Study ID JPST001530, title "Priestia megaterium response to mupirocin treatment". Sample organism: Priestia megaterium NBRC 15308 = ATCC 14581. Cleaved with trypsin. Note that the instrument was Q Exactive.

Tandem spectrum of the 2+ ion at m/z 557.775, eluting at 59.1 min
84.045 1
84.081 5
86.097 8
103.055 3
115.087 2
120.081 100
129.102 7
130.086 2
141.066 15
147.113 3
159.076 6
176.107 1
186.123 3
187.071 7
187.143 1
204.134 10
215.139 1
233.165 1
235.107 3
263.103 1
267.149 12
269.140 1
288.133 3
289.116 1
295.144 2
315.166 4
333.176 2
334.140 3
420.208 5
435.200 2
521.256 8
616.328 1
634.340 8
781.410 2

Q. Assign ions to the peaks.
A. 147.113 -> y1+, 204.134 -> y2+, 333.176 -> y3+, 420.208 -> y4+, 521.256 -> y5+, 634.340 -> y6+, 781.410 -> y7+, 187.071 -> b2+, 334.140 -> b3+, 129.102 -> y1-H2O+, 130.086 -> y1-NH3+, 186.123 -> y2-H2O+, 315.166 -> y3-H2O+, 616.328 -> y6-H2O+, 159.076 -> a2+, 187.143 -> int. LT-CO, 215.139 -> int. LT, 235.107 -> int. DF-CO, 263.103 -> int. DF, 267.149 -> int. FF-CO, 295.144 -> int. FF, 84.045 -> immonium E-H2O, 84.081 -> immonium K-NH3, 86.097 -> immonium L/I, 120.081 -> immonium F

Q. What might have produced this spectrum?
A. ADFFLTSEGK 0.99

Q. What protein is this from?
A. D-alanine--D-alanine ligase (ddl, A0A0B6ABZ2), residues 297 to 306.